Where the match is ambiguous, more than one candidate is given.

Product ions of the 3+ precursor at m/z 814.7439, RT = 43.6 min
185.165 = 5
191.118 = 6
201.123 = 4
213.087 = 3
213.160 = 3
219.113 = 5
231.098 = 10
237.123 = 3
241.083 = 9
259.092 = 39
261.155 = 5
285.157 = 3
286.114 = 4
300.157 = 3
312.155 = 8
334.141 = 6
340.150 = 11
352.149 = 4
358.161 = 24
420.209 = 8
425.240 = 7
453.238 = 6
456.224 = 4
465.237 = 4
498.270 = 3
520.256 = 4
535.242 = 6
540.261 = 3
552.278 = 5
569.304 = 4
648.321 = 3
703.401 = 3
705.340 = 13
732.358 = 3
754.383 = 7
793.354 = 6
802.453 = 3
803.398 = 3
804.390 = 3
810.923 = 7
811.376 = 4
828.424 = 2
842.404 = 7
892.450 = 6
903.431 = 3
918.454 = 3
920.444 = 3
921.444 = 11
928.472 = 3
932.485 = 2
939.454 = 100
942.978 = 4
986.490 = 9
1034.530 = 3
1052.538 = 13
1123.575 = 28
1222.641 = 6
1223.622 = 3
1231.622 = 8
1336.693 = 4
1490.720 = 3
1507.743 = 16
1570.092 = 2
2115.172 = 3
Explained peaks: 420.21 y4 | 535.24 y5 +D | 648.32 y6 +I | 705.34 y7 +G | 842.40 y8 +H | 939.45 y9 +P | 1052.54 y10 +I | 1123.58 y11 +A | 1222.64 y12 +V | 1336.69 y13 +N | 1507.74 y15 +GN | 754.38 y15^2+ | 810.92 y16^2+ +I | 892.45 y17^2+ +Y | 942.98 y18^2+ +T | 986.49 y19^2+ +S | 259.09 b2 +EE | 358.16 b3 +V | 921.44 y9-H2O | 1034.53 y10-H2O | 1490.72 y15-NH3 | 241.08 b2-H2O | 340.15 b3-H2O | 453.24 b4-H2O | 540.26 b5-H2O | 804.39 b7-H2O | 231.10 a2 | 185.17 internal VI-CO | 201.12 internal IS | 213.16 internal VI | 285.16 internal IGN | 286.11 internal GNN | 334.14 internal STY-H2O | 352.15 internal STY | 465.24 internal ISTY | 520.26 internal PHGID
Candidate: EEVISTYIGNNVAIPHGIDGSEK (99%)
Elemental formula: C106H168N28O38
Calculated mass: 2441.2074 Da
Precursor mass error: +1.0 ppm
Bond coverage: 17 of 22
Protein match: Mannitol-specific phosphotransferase enzyme IIA component (ANACAC_02724, B0MGK6)
Protein positions: 48-70
Taxon: Anaerostipes caccae
Neutral mass: 2441.210 Da
Stretches of unproven order: G9-N10, G20-K23

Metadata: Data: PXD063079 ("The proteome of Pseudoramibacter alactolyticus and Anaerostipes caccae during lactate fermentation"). The study's record names Anaerostipes caccae and Pseudoramibacter alactolyticus. Experimental condition: material: cells; time: mid-exponential phase. For digestion, trypsin was used. Data were collected with HCD fragmentation on Q Exactive.